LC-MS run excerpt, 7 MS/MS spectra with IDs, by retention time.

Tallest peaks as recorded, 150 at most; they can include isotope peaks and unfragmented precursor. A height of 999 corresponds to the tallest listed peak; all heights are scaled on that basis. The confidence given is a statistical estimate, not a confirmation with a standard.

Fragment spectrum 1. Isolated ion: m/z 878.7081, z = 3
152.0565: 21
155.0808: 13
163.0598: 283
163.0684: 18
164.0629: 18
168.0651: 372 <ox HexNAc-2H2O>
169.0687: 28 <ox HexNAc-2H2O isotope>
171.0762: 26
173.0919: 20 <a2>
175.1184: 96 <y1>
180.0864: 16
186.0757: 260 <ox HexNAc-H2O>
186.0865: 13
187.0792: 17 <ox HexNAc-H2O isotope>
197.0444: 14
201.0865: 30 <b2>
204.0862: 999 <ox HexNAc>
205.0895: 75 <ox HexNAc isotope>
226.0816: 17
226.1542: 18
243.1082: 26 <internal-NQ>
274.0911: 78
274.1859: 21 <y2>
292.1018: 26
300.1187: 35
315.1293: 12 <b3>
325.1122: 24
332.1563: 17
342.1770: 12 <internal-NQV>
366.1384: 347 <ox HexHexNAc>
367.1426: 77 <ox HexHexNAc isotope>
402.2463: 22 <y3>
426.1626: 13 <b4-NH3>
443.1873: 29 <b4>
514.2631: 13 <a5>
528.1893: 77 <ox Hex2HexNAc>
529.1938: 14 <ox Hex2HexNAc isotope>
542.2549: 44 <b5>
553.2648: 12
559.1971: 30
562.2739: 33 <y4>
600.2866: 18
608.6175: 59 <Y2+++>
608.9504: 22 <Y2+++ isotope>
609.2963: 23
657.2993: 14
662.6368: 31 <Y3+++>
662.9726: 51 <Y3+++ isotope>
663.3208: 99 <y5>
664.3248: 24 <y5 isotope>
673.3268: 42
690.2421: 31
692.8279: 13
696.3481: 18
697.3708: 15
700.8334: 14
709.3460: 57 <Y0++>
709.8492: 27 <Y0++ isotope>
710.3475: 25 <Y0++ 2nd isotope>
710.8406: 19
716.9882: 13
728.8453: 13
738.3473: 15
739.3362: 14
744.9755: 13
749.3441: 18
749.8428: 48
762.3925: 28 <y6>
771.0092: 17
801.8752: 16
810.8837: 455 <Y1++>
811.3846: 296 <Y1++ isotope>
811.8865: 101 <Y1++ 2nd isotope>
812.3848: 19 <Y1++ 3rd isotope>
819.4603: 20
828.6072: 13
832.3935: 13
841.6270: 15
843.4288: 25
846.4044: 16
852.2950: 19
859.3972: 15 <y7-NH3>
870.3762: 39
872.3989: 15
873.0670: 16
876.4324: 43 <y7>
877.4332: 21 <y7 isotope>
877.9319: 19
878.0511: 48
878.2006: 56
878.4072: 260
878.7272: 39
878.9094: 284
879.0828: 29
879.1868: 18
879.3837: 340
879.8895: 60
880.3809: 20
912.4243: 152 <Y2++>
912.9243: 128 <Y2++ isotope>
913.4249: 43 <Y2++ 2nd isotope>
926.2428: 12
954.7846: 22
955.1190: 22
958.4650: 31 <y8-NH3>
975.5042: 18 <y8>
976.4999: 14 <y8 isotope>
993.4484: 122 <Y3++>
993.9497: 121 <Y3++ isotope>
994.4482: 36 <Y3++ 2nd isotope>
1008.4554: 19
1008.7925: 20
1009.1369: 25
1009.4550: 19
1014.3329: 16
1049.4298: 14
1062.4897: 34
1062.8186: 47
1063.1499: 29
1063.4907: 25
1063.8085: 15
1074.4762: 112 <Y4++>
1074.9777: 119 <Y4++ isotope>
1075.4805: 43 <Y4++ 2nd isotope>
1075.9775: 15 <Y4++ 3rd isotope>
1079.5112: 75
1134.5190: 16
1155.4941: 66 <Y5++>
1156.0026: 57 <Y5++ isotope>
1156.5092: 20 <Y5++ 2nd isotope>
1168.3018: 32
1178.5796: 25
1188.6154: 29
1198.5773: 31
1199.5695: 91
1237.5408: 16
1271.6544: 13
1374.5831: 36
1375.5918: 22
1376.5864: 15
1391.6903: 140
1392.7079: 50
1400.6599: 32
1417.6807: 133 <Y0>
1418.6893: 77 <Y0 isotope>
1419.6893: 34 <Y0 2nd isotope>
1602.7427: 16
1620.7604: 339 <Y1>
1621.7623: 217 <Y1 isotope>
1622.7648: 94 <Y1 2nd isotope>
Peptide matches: {"AENQVNVTC[+57.0215]QVR, glycosylated (about 1216 Da of glycan, composition uncertain)": "90%"}
Observed mass: 2633.102 Da

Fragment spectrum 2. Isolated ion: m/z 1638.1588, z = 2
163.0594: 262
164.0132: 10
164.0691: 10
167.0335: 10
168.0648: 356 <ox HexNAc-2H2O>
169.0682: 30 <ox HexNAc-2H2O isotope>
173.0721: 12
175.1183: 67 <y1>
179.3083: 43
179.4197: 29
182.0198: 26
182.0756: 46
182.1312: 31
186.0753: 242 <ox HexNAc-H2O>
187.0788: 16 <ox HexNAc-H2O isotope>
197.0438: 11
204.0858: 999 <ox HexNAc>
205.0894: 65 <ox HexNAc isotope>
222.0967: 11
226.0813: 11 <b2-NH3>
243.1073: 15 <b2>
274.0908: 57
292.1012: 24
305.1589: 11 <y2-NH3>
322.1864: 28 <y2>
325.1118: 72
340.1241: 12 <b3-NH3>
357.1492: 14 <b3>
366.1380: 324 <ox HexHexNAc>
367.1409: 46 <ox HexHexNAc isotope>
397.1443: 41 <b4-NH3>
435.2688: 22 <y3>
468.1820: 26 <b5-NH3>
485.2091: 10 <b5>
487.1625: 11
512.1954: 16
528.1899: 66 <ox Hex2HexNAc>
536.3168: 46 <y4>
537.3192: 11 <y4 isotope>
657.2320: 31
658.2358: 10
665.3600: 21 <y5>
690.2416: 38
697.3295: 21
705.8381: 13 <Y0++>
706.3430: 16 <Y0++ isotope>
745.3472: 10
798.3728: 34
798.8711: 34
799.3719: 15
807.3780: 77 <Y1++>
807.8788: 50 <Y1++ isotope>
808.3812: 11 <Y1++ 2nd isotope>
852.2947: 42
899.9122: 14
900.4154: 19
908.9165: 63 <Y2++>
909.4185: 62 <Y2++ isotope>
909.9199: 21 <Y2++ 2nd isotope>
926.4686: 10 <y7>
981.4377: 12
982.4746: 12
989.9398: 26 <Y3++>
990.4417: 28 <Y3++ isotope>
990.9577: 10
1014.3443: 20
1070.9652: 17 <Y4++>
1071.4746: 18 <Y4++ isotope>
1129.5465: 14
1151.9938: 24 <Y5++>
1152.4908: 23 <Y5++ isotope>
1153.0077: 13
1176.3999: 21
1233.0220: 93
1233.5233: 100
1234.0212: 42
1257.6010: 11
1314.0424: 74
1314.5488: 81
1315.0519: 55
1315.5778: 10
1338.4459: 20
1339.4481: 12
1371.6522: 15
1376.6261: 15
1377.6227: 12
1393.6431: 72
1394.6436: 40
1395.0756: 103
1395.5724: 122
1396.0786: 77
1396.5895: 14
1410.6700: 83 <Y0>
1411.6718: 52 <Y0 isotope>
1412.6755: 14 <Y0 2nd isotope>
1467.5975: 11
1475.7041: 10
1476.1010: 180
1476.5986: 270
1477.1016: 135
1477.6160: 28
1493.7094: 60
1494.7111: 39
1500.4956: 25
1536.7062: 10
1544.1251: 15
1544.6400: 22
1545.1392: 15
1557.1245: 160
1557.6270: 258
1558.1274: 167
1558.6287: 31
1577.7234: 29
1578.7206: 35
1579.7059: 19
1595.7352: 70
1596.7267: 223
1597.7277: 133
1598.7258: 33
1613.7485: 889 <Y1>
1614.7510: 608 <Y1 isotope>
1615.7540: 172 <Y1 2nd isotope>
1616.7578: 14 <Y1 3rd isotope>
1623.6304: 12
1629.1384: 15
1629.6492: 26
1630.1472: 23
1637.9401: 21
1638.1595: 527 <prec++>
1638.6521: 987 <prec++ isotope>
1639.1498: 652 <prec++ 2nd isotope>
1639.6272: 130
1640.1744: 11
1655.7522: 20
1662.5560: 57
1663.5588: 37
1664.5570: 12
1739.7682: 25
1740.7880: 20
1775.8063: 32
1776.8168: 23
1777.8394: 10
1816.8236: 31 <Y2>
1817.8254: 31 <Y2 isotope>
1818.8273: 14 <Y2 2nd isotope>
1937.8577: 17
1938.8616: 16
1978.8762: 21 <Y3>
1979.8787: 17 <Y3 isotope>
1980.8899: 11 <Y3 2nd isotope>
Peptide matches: {"QNNGAFNETLFR plus an N-glycan near 1865 Da; its composition is open": "90%"}
Observed mass: 3274.303 Da

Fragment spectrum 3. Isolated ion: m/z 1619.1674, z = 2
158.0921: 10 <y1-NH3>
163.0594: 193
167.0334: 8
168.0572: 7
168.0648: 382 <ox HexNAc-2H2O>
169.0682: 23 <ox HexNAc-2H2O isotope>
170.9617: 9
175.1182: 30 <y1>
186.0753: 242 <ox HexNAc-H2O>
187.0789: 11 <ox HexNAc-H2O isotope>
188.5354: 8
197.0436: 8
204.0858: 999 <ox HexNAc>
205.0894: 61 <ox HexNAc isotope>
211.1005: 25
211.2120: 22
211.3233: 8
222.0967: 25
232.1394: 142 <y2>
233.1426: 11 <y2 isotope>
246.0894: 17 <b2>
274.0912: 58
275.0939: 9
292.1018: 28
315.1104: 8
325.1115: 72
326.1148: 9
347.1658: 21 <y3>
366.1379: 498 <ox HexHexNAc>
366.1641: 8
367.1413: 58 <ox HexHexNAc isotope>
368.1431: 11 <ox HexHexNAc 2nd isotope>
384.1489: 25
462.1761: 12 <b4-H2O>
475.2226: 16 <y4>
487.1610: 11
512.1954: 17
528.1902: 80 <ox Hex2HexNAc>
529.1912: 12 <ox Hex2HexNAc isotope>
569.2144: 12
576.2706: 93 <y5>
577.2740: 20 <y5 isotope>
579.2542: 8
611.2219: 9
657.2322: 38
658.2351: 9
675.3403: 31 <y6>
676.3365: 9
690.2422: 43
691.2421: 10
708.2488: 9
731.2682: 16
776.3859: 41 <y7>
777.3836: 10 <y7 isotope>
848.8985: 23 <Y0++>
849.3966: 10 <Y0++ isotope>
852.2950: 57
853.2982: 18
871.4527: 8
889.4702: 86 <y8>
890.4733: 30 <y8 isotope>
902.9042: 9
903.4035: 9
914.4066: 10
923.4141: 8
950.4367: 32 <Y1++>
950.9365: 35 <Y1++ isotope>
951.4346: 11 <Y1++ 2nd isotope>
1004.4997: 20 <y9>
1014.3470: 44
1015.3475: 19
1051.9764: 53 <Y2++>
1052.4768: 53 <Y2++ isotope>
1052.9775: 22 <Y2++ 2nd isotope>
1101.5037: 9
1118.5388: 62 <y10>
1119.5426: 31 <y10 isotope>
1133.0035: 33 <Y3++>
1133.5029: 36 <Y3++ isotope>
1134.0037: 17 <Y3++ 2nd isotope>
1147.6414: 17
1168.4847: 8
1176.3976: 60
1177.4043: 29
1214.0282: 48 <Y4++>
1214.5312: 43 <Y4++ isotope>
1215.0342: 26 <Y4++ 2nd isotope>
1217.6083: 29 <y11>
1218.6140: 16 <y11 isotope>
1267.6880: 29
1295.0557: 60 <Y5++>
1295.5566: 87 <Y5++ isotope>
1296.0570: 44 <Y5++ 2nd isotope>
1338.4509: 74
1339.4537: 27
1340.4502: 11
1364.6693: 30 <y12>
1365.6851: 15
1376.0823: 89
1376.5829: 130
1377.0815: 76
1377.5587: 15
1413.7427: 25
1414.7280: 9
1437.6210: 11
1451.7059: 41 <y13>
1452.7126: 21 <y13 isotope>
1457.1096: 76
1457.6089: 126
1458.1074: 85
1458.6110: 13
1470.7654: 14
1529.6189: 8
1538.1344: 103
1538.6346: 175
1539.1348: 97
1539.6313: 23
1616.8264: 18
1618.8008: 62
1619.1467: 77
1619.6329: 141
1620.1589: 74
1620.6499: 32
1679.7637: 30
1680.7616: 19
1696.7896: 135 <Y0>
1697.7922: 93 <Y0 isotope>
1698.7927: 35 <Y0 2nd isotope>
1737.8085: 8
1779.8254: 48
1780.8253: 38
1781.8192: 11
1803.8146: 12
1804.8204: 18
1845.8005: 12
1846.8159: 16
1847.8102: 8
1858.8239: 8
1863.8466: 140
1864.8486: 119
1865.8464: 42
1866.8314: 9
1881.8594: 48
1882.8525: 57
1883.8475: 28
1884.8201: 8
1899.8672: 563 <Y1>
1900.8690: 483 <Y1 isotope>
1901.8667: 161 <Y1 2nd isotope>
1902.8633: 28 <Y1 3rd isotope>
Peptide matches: {"NMSFVNDLTVTQDGR carrying about 1541 Da of N-glycan of unsettled composition": "90%"}
Observed mass: 3236.320 Da

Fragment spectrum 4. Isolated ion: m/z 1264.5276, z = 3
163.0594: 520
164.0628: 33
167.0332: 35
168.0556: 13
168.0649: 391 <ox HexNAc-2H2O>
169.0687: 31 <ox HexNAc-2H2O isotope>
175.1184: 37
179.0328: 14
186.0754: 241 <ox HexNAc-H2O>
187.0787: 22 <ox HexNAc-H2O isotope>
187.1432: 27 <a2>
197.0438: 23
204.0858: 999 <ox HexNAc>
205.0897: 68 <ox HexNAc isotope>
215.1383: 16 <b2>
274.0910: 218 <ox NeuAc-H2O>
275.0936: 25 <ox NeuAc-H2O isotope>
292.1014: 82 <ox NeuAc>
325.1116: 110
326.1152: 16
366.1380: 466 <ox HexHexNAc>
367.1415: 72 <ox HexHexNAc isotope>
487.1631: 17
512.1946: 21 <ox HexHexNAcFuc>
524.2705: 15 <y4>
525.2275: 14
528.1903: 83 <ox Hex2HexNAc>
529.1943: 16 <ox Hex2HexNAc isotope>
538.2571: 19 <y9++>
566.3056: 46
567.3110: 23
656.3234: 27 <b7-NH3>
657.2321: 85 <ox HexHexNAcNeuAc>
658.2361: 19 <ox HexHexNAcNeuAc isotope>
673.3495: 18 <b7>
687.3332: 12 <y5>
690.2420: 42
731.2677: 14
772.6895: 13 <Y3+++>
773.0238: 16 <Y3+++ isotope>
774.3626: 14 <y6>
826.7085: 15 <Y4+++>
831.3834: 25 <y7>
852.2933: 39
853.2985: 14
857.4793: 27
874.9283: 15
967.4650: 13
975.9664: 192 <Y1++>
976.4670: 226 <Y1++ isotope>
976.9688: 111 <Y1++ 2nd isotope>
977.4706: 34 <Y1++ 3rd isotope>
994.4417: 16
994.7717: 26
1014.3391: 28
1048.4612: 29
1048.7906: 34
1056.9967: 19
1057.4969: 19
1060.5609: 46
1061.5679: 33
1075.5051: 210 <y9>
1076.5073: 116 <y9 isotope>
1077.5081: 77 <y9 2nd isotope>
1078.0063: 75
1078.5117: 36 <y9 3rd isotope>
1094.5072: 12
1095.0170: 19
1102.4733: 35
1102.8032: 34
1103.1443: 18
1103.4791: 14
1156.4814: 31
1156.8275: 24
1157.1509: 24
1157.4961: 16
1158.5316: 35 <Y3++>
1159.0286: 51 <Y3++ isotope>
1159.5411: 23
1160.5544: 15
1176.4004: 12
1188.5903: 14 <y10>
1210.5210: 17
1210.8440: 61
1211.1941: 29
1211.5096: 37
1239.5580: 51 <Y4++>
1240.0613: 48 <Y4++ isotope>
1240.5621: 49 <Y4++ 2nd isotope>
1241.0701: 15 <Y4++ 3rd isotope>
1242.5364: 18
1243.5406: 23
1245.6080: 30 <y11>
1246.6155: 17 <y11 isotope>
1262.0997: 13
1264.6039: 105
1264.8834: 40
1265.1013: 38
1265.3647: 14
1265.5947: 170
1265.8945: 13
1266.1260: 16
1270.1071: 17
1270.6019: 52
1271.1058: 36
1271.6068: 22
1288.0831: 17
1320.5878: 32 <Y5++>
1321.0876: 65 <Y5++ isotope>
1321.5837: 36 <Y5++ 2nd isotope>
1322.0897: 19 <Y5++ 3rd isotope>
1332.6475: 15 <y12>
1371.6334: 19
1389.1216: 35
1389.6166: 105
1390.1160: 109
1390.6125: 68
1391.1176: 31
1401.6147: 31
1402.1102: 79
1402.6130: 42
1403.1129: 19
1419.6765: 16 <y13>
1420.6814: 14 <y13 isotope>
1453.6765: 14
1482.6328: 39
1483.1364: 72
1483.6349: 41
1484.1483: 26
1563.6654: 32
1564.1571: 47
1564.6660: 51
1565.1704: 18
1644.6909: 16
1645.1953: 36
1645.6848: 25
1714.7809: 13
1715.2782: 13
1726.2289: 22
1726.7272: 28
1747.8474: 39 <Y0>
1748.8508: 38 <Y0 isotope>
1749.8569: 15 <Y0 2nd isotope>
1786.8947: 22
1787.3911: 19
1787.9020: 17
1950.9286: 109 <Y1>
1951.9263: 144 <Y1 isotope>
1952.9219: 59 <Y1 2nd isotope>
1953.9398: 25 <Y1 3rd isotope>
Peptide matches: {"TLNSSGLPFGSYTFEK, glycosylated (about 2044 Da of glycan, composition uncertain)": "90%"}
Observed mass: 3790.561 Da

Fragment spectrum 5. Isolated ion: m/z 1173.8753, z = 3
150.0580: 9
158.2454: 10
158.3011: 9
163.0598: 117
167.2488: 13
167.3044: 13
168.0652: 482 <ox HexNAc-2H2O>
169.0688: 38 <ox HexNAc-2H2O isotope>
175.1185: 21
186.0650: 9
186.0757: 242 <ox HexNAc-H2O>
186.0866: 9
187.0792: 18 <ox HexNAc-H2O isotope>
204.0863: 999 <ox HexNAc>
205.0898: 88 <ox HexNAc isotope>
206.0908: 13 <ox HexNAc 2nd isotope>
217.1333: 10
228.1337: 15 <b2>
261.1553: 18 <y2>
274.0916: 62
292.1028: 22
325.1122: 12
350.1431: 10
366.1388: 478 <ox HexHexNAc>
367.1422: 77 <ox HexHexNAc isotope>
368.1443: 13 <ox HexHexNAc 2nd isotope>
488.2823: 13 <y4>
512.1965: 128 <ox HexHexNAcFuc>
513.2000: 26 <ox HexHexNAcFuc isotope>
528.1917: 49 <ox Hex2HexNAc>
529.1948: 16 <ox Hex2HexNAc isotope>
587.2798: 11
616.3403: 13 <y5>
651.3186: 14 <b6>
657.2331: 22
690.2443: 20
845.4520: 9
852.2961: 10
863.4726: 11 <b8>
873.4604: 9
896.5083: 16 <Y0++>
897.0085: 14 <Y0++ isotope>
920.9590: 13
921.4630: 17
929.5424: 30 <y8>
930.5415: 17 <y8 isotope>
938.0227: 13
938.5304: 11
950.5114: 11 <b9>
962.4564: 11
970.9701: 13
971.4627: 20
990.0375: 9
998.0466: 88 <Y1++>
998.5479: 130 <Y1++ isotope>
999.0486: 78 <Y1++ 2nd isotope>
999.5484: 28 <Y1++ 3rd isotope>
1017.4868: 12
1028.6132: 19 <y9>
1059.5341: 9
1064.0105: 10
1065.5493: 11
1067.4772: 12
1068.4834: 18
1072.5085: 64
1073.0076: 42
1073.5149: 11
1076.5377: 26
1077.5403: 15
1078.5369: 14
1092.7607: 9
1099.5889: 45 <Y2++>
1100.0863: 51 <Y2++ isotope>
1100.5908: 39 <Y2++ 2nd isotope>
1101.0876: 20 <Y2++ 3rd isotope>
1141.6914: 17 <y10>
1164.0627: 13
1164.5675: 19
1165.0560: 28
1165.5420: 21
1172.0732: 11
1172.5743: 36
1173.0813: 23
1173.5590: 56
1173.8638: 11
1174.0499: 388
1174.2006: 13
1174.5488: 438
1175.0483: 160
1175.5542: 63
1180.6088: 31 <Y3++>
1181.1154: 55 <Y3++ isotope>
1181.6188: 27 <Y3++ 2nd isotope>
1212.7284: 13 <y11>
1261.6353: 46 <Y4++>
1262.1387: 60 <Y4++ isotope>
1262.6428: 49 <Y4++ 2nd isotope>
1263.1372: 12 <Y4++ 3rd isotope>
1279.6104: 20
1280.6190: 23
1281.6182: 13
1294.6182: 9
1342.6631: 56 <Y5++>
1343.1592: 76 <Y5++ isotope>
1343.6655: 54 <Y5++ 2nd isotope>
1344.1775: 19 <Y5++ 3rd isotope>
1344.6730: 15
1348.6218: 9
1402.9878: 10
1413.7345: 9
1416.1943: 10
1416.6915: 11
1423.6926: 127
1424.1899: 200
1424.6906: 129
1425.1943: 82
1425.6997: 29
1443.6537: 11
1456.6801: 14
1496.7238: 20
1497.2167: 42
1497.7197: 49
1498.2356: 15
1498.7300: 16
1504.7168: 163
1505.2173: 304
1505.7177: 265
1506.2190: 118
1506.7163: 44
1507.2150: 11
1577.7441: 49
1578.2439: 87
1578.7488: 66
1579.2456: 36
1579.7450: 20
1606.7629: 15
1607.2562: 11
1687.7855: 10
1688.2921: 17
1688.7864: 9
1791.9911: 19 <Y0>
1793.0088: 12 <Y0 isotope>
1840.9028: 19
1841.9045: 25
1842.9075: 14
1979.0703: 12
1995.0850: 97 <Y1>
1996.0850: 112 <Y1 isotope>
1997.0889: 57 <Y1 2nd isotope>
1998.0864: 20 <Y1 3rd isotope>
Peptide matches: {"INNTHALVSLLQNLNK, glycosylated (about 1728 Da of glycan, composition uncertain)": "90%"}
Observed mass: 3518.604 Da

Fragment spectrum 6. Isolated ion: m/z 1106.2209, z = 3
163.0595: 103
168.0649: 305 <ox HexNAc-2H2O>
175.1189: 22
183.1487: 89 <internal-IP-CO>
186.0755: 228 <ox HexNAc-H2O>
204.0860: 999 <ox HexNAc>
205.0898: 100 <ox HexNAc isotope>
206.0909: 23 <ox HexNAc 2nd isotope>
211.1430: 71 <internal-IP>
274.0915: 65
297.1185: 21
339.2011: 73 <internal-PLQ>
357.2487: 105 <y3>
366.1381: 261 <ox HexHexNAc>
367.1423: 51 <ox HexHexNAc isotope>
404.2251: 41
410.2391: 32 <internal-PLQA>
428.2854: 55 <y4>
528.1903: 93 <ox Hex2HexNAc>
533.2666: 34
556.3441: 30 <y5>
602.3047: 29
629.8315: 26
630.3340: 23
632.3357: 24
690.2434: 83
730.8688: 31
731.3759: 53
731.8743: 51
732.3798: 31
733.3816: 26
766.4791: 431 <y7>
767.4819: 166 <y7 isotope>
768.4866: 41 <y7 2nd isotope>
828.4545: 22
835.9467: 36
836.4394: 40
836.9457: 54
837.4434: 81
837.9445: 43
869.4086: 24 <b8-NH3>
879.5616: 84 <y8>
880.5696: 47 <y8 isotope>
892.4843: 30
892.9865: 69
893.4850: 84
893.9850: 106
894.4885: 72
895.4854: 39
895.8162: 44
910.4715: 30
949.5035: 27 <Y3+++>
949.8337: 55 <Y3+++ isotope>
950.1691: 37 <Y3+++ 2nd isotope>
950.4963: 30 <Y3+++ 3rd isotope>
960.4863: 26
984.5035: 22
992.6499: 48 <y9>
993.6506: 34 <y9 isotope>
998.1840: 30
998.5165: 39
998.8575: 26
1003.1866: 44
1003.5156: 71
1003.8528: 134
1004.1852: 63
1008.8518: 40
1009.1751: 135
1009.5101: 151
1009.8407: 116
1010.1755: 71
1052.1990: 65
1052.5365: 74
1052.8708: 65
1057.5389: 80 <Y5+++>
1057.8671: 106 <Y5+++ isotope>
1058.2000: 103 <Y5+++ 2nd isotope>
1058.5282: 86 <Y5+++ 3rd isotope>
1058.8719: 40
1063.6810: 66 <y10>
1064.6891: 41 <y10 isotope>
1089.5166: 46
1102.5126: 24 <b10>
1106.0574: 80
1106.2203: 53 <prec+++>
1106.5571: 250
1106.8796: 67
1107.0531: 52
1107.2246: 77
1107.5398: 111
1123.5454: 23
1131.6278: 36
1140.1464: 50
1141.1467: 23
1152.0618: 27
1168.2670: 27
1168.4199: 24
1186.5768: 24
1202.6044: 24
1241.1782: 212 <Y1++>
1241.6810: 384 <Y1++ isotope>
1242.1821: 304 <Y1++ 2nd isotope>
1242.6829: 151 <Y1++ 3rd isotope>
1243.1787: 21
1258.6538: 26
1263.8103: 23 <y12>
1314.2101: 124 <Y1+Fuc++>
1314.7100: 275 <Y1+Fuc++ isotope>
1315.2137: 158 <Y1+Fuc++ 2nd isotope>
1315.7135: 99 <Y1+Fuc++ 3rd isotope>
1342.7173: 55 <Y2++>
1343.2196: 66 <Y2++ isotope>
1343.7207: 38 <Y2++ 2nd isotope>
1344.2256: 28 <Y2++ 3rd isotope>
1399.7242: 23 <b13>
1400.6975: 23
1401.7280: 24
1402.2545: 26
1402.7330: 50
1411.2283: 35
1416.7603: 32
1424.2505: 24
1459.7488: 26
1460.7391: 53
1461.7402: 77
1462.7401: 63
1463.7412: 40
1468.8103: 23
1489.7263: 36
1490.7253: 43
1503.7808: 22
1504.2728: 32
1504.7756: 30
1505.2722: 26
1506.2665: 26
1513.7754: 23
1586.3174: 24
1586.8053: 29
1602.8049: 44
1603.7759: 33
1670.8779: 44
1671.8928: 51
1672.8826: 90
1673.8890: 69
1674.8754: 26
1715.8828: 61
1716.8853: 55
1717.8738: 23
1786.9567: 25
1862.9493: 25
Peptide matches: {"IYSN[+1038.3751]HSALESLALIPLQAPLK": "90%"}
Modifications: an N-glycan of composition HexNAc2Hex3Fuc1 on N4
Bonds covered: 9 of 20
Observed mass: 3315.641 Da

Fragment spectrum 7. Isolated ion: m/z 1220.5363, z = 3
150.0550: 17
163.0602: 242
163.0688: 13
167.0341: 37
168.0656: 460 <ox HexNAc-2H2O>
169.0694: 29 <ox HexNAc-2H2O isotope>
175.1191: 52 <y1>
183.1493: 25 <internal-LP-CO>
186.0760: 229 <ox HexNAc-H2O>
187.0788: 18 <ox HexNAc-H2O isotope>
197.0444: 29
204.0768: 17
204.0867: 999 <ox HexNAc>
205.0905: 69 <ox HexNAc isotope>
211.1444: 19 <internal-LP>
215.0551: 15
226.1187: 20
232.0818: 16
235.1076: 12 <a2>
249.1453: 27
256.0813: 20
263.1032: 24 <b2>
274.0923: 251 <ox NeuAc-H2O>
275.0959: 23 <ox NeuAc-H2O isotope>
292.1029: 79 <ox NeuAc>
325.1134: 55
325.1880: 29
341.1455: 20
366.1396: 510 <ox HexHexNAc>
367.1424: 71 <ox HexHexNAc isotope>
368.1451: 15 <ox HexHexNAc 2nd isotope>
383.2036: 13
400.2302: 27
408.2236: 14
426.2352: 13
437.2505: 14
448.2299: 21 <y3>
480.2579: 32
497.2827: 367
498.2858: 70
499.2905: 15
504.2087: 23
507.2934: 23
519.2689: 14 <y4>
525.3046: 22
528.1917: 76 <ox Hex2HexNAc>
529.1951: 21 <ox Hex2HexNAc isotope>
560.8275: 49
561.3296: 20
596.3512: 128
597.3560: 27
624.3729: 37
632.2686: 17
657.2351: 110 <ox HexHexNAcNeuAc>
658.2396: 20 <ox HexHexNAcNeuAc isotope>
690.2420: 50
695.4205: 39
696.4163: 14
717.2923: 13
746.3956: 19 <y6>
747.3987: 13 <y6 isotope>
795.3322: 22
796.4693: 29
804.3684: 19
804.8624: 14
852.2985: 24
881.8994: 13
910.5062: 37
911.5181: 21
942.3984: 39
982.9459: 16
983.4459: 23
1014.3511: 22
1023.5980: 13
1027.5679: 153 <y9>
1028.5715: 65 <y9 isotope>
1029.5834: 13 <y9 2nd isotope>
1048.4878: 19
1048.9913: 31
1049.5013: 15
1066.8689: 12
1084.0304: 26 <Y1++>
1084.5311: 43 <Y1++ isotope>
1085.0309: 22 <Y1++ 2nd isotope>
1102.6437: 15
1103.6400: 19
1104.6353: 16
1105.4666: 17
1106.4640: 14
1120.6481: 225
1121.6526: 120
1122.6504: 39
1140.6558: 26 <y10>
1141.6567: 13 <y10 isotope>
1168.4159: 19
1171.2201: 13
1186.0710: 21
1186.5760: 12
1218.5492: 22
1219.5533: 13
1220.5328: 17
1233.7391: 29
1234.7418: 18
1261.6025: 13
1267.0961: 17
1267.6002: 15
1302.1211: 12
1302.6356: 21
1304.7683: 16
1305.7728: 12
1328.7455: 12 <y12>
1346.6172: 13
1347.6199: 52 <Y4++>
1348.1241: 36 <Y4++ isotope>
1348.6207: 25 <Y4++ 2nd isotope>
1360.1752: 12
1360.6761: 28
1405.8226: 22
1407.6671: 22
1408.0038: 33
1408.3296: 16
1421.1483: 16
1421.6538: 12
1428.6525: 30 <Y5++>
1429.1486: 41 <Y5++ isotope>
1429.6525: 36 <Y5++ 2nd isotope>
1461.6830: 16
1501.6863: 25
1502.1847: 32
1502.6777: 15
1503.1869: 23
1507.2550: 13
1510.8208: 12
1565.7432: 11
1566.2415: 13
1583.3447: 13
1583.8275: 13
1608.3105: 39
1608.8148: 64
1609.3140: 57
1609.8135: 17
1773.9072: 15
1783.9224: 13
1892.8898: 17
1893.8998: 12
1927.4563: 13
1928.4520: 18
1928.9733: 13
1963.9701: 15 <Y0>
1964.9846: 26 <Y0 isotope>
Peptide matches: {"DFVN[+1694.6027]C[+57.0215]STLPALNLASWR via the M+1 peak": "90%"}
Modifications: an N-glycan of composition HexNAc3Hex4Fuc1NeuAc1 on N4 and carbamidomethylation on C5
Bonds covered: 8 of 16
Observed mass: 3658.587 Da (M+1 peak)

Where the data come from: The peptides come from proteins digested with trypsin. The data were collected using HCD fragmentation.